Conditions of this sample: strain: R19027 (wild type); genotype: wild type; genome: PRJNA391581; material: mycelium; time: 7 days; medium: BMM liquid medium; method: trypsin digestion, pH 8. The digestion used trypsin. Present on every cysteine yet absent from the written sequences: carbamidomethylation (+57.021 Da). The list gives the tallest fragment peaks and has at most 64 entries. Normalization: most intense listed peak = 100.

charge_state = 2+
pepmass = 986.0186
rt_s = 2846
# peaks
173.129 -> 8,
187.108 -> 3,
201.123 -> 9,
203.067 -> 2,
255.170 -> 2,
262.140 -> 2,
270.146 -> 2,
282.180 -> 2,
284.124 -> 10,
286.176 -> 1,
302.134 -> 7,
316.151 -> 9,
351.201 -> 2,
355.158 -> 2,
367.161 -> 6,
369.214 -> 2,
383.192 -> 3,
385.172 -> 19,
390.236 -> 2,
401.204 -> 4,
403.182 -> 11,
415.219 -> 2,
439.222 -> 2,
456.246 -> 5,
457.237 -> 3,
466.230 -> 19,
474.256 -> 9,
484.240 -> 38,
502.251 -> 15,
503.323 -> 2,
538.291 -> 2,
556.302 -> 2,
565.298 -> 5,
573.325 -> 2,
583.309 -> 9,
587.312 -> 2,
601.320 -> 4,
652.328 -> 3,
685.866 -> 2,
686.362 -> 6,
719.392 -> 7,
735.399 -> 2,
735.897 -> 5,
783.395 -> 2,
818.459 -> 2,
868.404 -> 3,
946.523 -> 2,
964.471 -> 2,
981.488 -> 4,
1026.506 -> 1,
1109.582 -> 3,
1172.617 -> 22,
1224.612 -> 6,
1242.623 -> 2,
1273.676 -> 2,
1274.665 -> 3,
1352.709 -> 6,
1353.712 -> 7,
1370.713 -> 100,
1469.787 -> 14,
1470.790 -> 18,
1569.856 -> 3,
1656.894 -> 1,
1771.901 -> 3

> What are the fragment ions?
y2 = 262.140, y3 = 390.236, y4 = 503.323, y6 = 719.392, y7 = 818.459, y8 = 946.523, y9^2 = 538.291, y10 = 1172.617, y11 = 1273.676, y12 = 1370.713, y12^2 = 685.866, y13 = 1469.787, y13^2 = 735.399, b2 = 201.123, b3 = 316.151, b4 = 403.182, b5 = 502.251, b6 = 601.320, y12-18 = 1352.709, b4-18 = 385.172, b5-18 = 484.240, b6-18 = 583.309, a2 = 173.129, a5 = 474.256, a6 = 573.325, internal-SV = 187.108, internal-DS = 203.067, internal-VDS-18 = 284.124, internal-SVV = 286.176, internal-VDS = 302.134, internal-VDSV = 401.204, internal-PTPEQV = 652.328, y12-18 iso1 = 1353.712, y13 iso1 = 1470.790

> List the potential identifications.
1) TVDSVVPTPEQVSELKDK - 0.99

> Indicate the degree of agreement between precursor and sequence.
The theoretical m/z is 986.0177, which gives an error of +0.9 ppm.